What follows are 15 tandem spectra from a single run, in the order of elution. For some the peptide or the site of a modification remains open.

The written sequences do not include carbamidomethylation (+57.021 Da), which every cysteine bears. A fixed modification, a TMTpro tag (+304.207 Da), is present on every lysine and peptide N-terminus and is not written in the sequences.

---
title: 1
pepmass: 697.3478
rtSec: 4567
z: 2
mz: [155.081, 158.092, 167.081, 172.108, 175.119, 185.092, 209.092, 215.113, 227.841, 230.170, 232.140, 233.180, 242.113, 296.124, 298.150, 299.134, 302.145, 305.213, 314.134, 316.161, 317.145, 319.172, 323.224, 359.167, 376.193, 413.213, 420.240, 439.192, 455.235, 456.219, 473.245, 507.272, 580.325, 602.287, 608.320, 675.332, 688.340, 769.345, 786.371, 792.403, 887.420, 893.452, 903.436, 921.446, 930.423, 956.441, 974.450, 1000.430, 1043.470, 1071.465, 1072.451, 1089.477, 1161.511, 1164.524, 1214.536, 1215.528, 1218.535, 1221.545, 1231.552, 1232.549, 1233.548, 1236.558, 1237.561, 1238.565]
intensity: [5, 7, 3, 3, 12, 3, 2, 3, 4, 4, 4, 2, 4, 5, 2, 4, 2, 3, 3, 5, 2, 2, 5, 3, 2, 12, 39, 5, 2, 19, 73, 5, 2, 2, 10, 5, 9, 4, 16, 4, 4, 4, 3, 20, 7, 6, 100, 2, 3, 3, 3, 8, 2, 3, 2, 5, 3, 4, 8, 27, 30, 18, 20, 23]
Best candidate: N[+0.9840]STPSEPGSGR
Estimated probability: 99%
Next best: none close
Bonds covered: 9 of 10
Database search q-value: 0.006
Source protein: Hepatoma-derived growth factor (HDGF, P51858)
What each peak is: 974.450 y10, 473.245 y5, 420.240 b1, 921.446 b6, 456.219 y5-NH3, 786.371 y8, 175.119 y1, 608.320 b3, 688.340 parent-H2O^2, 158.092 y1-NH3, 956.441 y10-H2O, 507.272 b2, 155.081 internal PG, 296.124 internal PSE-H2O, 769.345 y8-NH3, 242.113 internal PGS, 887.420 y9, 299.134 internal PGSG, 792.403 b5, 232.140 y2, 893.452 a6, 314.134 internal PSE, 215.113 y2-NH3, 305.213 intact tag, 167.081 internal PS-H2O, 903.436 b6-H2O, 359.167 y4-NH3, 185.092 internal PS, 302.145 y3-NH3, 580.325 a3, 319.172 y3, 602.287 y6, 376.193 y4, 455.235 y5-H2O

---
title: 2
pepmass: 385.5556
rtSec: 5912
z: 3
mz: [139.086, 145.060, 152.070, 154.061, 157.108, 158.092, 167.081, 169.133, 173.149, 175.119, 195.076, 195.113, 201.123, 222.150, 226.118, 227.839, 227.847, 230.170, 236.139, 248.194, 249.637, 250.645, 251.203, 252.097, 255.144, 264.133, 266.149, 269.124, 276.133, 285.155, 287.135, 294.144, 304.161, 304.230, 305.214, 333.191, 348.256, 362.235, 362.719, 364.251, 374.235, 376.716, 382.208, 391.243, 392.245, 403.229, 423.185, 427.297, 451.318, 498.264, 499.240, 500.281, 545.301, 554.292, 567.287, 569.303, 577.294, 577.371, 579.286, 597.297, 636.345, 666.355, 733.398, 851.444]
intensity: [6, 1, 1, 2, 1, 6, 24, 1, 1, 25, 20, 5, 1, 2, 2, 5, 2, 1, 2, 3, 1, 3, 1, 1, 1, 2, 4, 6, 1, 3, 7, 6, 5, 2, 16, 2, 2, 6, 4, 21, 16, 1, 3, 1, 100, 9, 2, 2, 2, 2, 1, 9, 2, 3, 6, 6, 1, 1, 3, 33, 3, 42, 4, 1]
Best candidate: SPPS[-18.0106]PVER
Estimated probability: 90%
Next best: none close
Bonds covered: 7 of 7
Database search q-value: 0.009
Source protein: A-kinase anchor protein 12 (AKAP12, Q02952)
What each peak is: 392.245 b1, 666.355 y6, 175.119 y1, 167.081 internal PS[-18.0106], 364.251 a1, 305.214 intact tag, 403.229 y3, 500.281 y4, 287.135 y2-NH3, 158.092 y1-NH3, 139.086 internal PS[-18.0106]-CO, 569.303 y5, 304.161 y2, 195.113 internal PP, 266.149 internal S[-18.0106]PV, 250.645 y4^2, 382.208 y7^2, 285.155 y5^2, 264.133 internal PPS[-18.0106], 157.108 y1-H2O

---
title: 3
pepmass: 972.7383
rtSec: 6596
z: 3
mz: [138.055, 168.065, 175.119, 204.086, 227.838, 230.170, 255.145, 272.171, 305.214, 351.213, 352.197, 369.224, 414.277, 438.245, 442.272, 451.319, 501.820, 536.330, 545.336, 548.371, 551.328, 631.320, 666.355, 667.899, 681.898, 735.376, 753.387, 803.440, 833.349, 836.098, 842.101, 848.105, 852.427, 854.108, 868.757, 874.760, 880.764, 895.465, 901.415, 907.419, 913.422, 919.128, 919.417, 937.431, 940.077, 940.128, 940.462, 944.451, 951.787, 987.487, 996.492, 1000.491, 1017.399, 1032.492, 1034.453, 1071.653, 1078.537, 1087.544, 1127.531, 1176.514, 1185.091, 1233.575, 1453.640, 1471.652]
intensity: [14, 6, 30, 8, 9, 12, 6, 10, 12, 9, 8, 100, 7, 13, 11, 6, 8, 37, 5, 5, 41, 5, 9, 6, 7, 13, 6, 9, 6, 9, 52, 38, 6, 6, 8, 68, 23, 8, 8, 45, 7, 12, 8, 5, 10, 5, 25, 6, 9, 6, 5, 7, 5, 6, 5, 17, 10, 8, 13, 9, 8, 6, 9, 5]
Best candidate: HKQS[+79.9663]PGHQDS[+79.9663]DS[+79.9663]DLS[+79.9663]PPR
Estimated probability: 90%
Next best: none close
Bonds covered: 6 of 17
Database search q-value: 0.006
Source protein: BUD13 homolog (BUD13, Q9BRD0)
What each peak is: 369.224 y3, 551.328 y5-H3PO4, 536.330 b4-H3PO4^2, 175.119 y1, 1071.653 b4-H3PO4, 438.245 y4-H3PO4, 305.214 intact tag, 442.272 b1, 940.077 parent-H3PO4^3, 272.171 y2, 666.355 y6-H3PO4, 803.440 b9-H3PO4^2, 351.213 y3-H2O, 352.197 y3-NH3, 501.820 b3^2, 414.277 a1, 681.898 b7-H3PO4^2, 944.451 b11-H3PO4^2, 255.145 y2-NH3, 833.349 y7-H3PO4, 852.427 b9^2

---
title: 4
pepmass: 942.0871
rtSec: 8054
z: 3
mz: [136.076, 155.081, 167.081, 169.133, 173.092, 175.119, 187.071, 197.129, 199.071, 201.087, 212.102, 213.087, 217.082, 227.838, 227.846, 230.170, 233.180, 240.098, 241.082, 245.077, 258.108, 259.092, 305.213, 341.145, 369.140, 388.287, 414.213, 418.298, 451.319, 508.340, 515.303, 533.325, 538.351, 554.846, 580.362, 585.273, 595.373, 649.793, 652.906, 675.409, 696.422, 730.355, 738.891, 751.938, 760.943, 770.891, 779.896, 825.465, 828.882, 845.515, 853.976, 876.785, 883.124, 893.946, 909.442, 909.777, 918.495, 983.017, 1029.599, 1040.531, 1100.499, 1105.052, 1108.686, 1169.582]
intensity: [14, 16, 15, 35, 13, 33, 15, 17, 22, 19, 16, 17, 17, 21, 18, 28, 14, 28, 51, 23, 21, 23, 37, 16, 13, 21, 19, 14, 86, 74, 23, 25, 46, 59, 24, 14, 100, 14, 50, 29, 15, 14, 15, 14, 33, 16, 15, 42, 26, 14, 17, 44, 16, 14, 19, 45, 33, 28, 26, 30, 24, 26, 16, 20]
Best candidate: unidentified

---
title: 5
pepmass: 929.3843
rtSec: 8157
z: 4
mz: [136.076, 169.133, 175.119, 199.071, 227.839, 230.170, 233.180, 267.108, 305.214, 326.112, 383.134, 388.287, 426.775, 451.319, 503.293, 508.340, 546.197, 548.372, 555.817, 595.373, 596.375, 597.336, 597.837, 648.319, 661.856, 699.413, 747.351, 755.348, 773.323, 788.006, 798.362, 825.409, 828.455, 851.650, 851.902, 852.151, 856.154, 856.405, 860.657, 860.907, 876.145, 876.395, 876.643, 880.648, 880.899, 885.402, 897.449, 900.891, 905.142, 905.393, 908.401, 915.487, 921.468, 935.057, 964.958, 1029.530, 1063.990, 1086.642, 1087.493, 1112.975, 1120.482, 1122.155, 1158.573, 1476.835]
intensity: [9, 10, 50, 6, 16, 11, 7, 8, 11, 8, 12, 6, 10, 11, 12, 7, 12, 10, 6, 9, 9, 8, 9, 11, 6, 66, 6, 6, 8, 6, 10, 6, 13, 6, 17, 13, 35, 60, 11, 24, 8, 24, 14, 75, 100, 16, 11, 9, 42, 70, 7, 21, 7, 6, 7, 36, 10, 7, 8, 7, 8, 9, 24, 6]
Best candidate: KDEET[+79.9663]EES[+79.9663]EYDS[+79.9663]EHENSEPVTNIR
Estimated probability: 75%
Next best: KDEET[+79.9663]EESEY[+79.9663]DS[+79.9663]EHENSEPVTNIR (20%)
The site of the modification is ambiguous.
Source protein: Pericentriolar material 1 protein (PCM1, Q15154)
What each peak is (top candidate): 699.413 y6, 175.119 y1, 1029.530 y9, 1158.573 y10, 915.487 y8, 828.455 y7, 503.293 y4, 305.214 intact tag, 648.319 y11^2, 426.775 b2^2, 597.837 b5-H3PO4^2 M+1, 136.076 imm Y, 597.336 b5-H3PO4^2, 555.817 b4^2, 661.856 b6-H3PO4^2, 747.351 y13-H3PO4^2

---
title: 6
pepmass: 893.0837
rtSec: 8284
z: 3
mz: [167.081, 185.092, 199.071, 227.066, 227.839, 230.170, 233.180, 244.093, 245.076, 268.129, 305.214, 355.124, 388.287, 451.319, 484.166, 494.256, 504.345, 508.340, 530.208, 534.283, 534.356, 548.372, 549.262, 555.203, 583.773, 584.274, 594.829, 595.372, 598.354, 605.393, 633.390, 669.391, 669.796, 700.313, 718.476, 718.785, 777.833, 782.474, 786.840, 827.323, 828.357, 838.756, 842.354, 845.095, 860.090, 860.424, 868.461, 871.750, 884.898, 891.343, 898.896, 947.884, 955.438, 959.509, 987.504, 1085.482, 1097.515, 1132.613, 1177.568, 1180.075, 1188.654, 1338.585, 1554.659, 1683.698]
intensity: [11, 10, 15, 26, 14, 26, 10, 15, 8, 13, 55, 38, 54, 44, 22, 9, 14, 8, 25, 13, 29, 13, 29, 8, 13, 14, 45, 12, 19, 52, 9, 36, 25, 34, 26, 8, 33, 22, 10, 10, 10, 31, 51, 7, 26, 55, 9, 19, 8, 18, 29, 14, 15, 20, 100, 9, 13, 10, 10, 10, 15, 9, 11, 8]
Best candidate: NDREYDS[+79.9663]GDTDEIIAM[+15.9949]K as its M+1 isotope
Estimated probability: 99%
Next best: none close
Bonds covered: 8 of 16
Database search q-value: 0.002
Source protein: Nucleolar protein 8 (NOL8, Q76FK4)
What each peak is: 305.214 intact tag, 860.424 parent-H3PO4^3 M+1, 605.393 y3-CH4SO, 842.354 b12-H3PO4^2, 451.319 y1, 669.391 y3, 777.833 b11-H3PO4^2, 898.896 b13-H3PO4^2, 534.356 y2-CH4SO, 549.262 b6^2, 718.476 y4-CH4SO, 860.090 parent-H3PO4^3, 669.796 b9-H3PO4^2, 782.474 y4, 598.354 y2, 891.343 b12^2, 955.438 b14-H3PO4^2, 947.884 b13^2, 584.274 b7-H3PO4^2 M+1, 583.773 b7-H3PO4^2, 1097.515 b6, 534.283 b2, 1554.659 b11-H3PO4, 1338.585 b9-H3PO4, 1683.698 b12-H3PO4, 718.785 b9^2

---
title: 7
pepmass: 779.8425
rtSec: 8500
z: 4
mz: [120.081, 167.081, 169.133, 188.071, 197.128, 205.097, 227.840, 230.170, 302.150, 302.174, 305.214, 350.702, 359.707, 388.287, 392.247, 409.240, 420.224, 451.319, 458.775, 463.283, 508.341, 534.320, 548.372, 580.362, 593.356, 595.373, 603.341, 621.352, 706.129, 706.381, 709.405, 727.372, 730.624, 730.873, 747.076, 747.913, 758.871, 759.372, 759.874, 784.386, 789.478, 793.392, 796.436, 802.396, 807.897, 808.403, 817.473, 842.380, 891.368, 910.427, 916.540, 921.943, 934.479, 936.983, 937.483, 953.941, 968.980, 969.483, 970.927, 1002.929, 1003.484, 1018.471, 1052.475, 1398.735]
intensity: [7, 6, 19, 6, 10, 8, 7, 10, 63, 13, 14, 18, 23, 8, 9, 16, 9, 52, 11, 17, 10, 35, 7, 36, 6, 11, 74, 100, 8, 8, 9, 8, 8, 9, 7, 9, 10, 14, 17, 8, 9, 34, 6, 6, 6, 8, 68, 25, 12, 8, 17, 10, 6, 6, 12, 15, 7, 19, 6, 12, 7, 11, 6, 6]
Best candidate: SAASPVVSSM[+15.9949]PERAS[+79.9663]ES[+79.9663]S[+79.9663]SEEK
Estimated probability: 50%
Next best: SAASPVVSS[+79.9663]M[+15.9949]PERASES[+79.9663]S[+79.9663]SEEK (10%); SAASPVVSS[+79.9663]M[+15.9949]PERAS[+79.9663]ES[+79.9663]SSEEK (5%); SAASPVVSS[+79.9663]M[+15.9949]PERAS[+79.9663]ESS[+79.9663]SEEK (5%); none of these (30%)
The site of the modification is ambiguous.
What each peak is (top candidate): 621.352 b4, 603.341 b4-H2O, 817.473 b6, 451.319 y1, 580.362 y2, 534.320 b3, 169.133 internal PV-CO, 463.283 b2, 916.540 b7, 305.214 intact tag, 891.368 y12-H3PO4^2, 197.128 internal PV, 789.478 a6, 392.247 b1, 709.405 y3, 593.356 a4, 796.436 y4

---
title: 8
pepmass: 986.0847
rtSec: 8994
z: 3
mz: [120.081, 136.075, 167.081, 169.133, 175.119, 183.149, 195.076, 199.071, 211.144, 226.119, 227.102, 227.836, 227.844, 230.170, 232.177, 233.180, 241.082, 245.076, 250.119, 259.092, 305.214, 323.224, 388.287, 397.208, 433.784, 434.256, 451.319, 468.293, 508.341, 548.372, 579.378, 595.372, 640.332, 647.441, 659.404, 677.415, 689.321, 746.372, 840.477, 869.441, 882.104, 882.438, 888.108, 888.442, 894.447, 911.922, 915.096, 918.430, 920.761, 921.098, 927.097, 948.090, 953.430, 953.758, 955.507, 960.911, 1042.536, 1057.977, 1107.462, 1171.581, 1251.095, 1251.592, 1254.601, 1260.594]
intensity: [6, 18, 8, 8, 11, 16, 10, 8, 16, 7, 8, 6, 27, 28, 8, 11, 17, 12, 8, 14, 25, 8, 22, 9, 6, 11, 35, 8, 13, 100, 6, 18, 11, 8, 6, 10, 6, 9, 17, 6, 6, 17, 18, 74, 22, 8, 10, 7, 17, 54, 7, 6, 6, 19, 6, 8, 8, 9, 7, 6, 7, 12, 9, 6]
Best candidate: EKS[+79.9663]S[+79.9663]CDET[+79.9663]ESDYEPK
Estimated probability: 95%
Next best: none close
Bonds covered: 9 of 14
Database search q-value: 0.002
Source protein: Chromodomain-helicase-DNA-binding protein 1 (CHD1, O14646)
What each peak is: 548.372 y2, 451.319 y1, 305.214 intact tag, 953.758 parent-H3PO4^3 M+1, 136.075 imm Y, 840.477 y4, 434.256 b1, 677.415 y3, 1042.536 y6, 468.293 b3-H3PO4^2, 953.430 parent-H3PO4^3, 689.321 b6-H3PO4^2, 1171.581 y7, 955.507 y5, 659.404 y3-H2O, 433.784 b2^2

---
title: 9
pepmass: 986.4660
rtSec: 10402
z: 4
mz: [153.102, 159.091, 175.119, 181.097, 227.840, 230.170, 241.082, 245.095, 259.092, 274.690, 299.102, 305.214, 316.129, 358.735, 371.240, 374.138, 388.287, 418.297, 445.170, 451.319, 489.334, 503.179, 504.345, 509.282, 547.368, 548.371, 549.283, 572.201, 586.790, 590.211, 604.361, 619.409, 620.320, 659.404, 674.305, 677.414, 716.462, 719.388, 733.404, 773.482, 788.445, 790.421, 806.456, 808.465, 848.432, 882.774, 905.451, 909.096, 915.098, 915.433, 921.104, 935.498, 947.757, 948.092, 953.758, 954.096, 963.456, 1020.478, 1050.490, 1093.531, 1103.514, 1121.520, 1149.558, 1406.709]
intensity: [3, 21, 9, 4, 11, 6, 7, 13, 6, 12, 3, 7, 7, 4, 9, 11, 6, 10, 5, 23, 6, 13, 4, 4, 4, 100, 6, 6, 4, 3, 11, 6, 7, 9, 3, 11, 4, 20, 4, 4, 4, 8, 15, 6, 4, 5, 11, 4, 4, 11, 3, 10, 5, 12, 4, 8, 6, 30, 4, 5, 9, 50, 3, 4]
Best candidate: LADDADDTPM[+15.9949]EESALQNTNNAN[+0.9840]GIWEEEPK
Estimated probability: 70%
Next best: LADDADDTPM[+15.9949]EESALQNTNNANGIWEEEPK as its M+1 isotope (10%); none of these (20%)
Deamidation and a 13C precursor both add about 1 Da.
What each peak is (top candidate): 548.371 y2, 1121.520 b8, 1020.478 b7, 451.319 y1, 159.091 imm W, 719.388 b4, 806.456 y4, 503.179 internal PM[+15.9949]EE, 245.095 internal PM[+15.9949], 274.690 y2^2, 374.138 internal PM[+15.9949]E, 905.451 b6, 604.361 b3, 677.414 y3, 935.498 y5, 418.297 b1, 1103.514 b8-H2O, 659.404 y3-H2O, 790.421 b5, 305.214 intact tag, 241.082 internal EE-H2O, 316.129 internal WE, 489.334 b2, 259.092 internal EE, 445.170 internal WEE, 1093.531 a8, 788.445 y4-H2O, 1406.709 y9, 590.211 internal PM[+15.9949]EES

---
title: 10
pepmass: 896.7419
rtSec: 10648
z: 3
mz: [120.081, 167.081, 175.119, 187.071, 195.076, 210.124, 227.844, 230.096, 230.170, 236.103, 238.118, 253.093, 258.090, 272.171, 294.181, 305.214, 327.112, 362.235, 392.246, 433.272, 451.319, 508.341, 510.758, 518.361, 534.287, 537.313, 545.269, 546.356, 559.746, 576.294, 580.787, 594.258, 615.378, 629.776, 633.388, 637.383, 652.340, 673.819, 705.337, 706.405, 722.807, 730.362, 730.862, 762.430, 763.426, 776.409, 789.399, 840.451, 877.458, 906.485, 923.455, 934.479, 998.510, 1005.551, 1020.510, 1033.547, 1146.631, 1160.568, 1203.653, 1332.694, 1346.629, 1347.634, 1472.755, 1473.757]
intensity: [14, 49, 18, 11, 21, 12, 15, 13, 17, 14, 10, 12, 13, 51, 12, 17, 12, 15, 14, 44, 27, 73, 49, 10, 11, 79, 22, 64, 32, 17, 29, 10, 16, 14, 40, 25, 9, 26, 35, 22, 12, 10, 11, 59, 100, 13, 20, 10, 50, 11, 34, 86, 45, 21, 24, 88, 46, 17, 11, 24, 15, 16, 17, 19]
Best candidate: GALSEN[+0.9840]GVIGEAS[+79.9663]PCGS[+79.9663]EGK
Estimated probability: 90%
Next best: none close
Bonds covered: 15 of 19
Source protein: Chromatin remodeling regulator CECR2 (CECR2, Q9BXF3)
What each peak is: 763.426 y5-H3PO4, 1033.547 b8, 934.479 b7, 508.341 y2, 546.356 b3, 762.430 b5, 877.458 b6, 510.758 y7-H3PO4^2, 1146.631 b9, 433.272 b2, 633.388 b4, 923.455 y6-H3PO4, 559.746 y7^2, 451.319 y1, 637.383 y3, 1020.510 y7-H3PO4, 1332.694 b11, 706.405 y4-H3PO4, 1005.551 a8, 1473.757 b13-H3PO4 M+1, 1472.755 b13-H3PO4, 305.214 intact tag, 615.378 b4-H2O, 362.235 b1, 629.776 y9-H3PO4^2, 258.090 internal PC, 230.096 internal PC-CO, 722.807 y11-H3PO4^2, 187.071 internal GE, 1203.653 b10, 906.485 a7, 518.361 a3, 594.258 y8-H3PO4^2

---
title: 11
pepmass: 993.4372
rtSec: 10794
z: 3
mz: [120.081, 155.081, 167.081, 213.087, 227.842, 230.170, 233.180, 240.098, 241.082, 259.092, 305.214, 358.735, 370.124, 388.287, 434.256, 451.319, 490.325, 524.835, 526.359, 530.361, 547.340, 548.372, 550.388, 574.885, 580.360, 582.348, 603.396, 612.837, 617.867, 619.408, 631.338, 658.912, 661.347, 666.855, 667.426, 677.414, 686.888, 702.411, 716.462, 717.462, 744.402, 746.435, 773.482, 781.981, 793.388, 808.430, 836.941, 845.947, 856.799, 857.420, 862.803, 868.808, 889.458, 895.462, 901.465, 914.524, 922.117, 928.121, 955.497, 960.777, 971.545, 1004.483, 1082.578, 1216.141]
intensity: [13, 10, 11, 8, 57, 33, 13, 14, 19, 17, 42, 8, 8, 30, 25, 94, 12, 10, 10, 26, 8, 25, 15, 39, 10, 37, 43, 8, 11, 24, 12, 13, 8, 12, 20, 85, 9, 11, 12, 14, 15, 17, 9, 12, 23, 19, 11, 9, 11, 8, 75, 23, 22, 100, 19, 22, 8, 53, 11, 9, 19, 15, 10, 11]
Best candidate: ELKS[+79.9663]DAS[+79.9663]S[+79.9663]DQGPAS[+79.9663]PEK
Estimated probability: 99%
Next best: none close
Bonds covered: 8 of 16
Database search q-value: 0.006
Source protein: Bridge-like lipid transfer protein family member 3A (BLTP3A, Q6BDS2)
What each peak is: 451.319 y1, 677.414 y3, 305.214 intact tag, 582.348 b5-H3PO4^2, 434.256 b1, 914.524 y6-H3PO4, 971.545 y7-H3PO4, 746.435 y4-H3PO4, 631.338 b5^2, 666.855 b6^2, 490.325 b3^2, 617.867 b6-H3PO4^2, 524.835 b4-H3PO4^2, 580.360 y2, 960.777 parent-H3PO4^3, 547.340 b2

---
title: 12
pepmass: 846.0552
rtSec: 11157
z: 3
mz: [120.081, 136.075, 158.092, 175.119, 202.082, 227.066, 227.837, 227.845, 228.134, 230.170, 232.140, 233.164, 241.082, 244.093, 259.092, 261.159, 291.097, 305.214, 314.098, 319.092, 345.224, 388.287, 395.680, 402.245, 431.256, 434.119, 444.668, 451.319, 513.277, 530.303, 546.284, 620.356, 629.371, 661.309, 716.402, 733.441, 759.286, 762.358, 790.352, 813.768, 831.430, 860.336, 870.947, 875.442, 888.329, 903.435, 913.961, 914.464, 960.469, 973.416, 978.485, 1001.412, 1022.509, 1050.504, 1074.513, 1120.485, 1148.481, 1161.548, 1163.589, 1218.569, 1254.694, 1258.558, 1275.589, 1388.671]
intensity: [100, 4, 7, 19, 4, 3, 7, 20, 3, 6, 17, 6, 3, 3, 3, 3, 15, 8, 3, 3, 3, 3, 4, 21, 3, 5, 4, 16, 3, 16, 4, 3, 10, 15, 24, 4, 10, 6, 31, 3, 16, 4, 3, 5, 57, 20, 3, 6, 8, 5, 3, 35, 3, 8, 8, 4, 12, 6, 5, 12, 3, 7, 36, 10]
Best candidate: GS[+79.9663]DDELFLGGSNQ[+0.9840]DSVQGLGR
Estimated probability: 85%
Next best: GS[+79.9663]DDELFLGGSN[+0.9840]QDSVQGLGR (5%)
Bonds covered: 17 of 20
Source protein: Hypermethylated in cancer 2 protein (HIC2, Q96JB3)
What each peak is (top candidate): 120.081 imm F, 888.329 b5, 1275.589 y13, 1001.412 b6, 790.352 b5-H3PO4, 716.402 y7, 402.245 y4, 903.435 b6-H3PO4, 175.119 y1, 232.140 y2, 831.430 y8, 530.303 y5, 661.309 b4-H3PO4, 1148.481 b7, 1218.569 y12, 759.286 b4, 1388.671 y14, 629.371 y6, 1050.504 b7-H3PO4, 1074.513 y10, 960.469 y9, 305.214 intact tag, 158.092 y1-NH3, 1258.558 y13-NH3, 1161.548 y11, 233.164 internal LF-CO, 1163.589 b8-H3PO4, 973.416 a6, 546.284 b3-H3PO4, 1120.485 a7, 202.082 internal SN, 860.336 a5, 431.256 b2-H3PO4, 244.093 internal NQ[+0.9840], 261.159 internal LF, 228.134 internal VQ, 513.277 y5-NH3, 345.224 y3

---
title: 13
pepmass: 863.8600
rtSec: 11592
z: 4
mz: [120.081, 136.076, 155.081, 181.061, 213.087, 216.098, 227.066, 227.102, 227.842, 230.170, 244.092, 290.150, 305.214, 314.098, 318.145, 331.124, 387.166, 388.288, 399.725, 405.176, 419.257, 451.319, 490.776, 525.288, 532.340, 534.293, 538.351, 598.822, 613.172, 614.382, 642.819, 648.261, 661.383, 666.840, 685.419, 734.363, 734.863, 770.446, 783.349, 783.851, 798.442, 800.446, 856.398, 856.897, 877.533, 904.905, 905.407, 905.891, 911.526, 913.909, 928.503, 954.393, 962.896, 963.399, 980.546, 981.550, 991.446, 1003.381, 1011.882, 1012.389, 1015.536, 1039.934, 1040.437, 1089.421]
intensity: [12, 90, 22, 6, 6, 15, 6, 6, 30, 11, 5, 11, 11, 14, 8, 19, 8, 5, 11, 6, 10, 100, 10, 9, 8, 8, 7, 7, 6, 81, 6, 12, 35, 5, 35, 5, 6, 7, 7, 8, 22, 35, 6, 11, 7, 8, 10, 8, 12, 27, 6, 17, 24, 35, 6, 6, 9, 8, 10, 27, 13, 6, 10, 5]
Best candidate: NLEHLS[+79.9663]SFS[+79.9663]S[+79.9663]DEDDPGYSQDAYK
Estimated probability: 70%
Next best: NLEHLS[+79.9663]S[+79.9663]FS[+79.9663]SDEDDPGYSQDAYK (10%); NLEHLS[+79.9663]S[+79.9663]FSS[+79.9663]DEDDPGYSQDAYK (10%); NLEHLSS[+79.9663]FS[+79.9663]S[+79.9663]DEDDPGYSQDAYK (5%)
The site of the modification is ambiguous.
Source protein: Glutamine and serine-rich protein 1 (QSER1, Q2KHR3)
What each peak is (top candidate): 451.319 y1, 136.076 imm Y, 614.382 y2, 800.446 y4, 661.383 b3, 685.419 y3, 155.081 internal PG, 798.442 b4, 331.124 internal SQD, 216.098 internal SQ, 1015.536 y6, 648.261 internal PGYSQD, 120.081 imm F, 911.526 b5, 305.214 intact tag, 399.725 b4^2, 1011.882 b14-H3PO4^2, 490.776 b6-H3PO4^2, 419.257 b1, 532.340 b2, 318.145 internal PGY, 534.293 b7-H3PO4^2, 770.446 a4, 928.503 y5, 981.550 b6-H3PO4 M+1, 405.176 internal PGYS, 213.087 internal DP, 980.546 b6-H3PO4, 666.840 y9^2, 244.092 internal QD

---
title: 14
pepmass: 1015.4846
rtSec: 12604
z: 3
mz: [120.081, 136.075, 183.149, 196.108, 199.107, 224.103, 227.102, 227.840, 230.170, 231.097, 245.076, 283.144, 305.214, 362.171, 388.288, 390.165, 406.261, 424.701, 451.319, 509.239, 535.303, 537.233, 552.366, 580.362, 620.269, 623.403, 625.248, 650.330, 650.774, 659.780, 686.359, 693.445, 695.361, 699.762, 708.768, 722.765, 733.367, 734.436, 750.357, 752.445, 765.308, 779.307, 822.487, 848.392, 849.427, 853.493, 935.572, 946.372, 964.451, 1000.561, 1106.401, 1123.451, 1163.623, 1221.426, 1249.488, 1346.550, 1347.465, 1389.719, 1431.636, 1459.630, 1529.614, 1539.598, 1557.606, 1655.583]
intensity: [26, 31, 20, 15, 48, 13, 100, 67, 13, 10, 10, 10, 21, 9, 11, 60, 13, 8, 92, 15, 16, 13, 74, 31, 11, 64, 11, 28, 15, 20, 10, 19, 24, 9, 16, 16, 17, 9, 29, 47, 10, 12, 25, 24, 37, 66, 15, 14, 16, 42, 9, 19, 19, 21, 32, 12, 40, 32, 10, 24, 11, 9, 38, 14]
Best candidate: SNEDVN[+0.9840]S[+79.9663]SELDEEYLIELEK
Estimated probability: 80%
Next best: SNEDVNS[+79.9663]SELDEEYLIELEK as its M+1 isotope (5%)
Deamidation and a 13C precursor both add about 1 Da.
Source protein: Tetratricopeptide repeat protein 1 (TTC1, Q99614)
What each peak is (top candidate): 451.319 y1, 849.427 b5, 136.075 imm Y, 580.362 y2, 750.357 b4, 822.487 y4, 305.214 intact tag, 693.445 y3, 964.451 b6, 935.572 y5

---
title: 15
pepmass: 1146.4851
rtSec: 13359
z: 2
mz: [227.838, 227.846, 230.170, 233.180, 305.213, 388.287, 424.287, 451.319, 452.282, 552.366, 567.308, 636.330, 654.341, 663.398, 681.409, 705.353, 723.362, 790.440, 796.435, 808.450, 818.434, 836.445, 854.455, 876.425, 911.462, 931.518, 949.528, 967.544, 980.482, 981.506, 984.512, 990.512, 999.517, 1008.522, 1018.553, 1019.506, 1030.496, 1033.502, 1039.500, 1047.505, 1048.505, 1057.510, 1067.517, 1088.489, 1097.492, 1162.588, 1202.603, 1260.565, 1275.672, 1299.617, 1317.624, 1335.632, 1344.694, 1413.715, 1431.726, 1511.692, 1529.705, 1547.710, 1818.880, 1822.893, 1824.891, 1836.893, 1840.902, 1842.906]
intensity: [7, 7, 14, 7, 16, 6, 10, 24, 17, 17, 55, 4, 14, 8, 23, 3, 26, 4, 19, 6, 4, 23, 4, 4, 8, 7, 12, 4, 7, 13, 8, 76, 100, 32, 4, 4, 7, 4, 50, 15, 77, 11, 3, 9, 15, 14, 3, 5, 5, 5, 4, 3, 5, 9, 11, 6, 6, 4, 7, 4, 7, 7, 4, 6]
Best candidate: FDSS[+79.9663]LLS[+79.9663]S[+79.9663]DDETK
Estimated probability: 98%
Next best: none close
Bonds covered: 9 of 12
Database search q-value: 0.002
Source protein: DNA excision repair protein ERCC-5 (ERCC5, P28715)
What each peak is: 567.308 b2, 723.362 b4-H3PO4, 451.319 y1, 836.445 b5-H3PO4, 681.409 y3, 796.435 y4, 452.282 b1, 552.366 y2, 305.213 intact tag, 1047.505 b6, 1097.492 parent-H3PO4^2, 654.341 b3, 949.528 b6-H3PO4, 424.287 a1, 911.462 y5, 663.398 y3-H2O, 980.482 y6-H3PO4, 1260.565 y8-H3PO4, 636.330 b3-H2O, 1019.506 a6

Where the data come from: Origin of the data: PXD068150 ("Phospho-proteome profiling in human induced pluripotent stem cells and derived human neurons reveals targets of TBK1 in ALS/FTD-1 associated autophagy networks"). Derived from Homo sapiens. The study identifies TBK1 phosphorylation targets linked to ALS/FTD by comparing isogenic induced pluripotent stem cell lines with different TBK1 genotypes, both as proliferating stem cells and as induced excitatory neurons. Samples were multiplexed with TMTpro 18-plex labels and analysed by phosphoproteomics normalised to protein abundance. Experimental condition: method: TMTpro 18-plex, Orbitrap HCD MS2. Protein digestion was performed with trypsin. Which fragmentation method? HCD.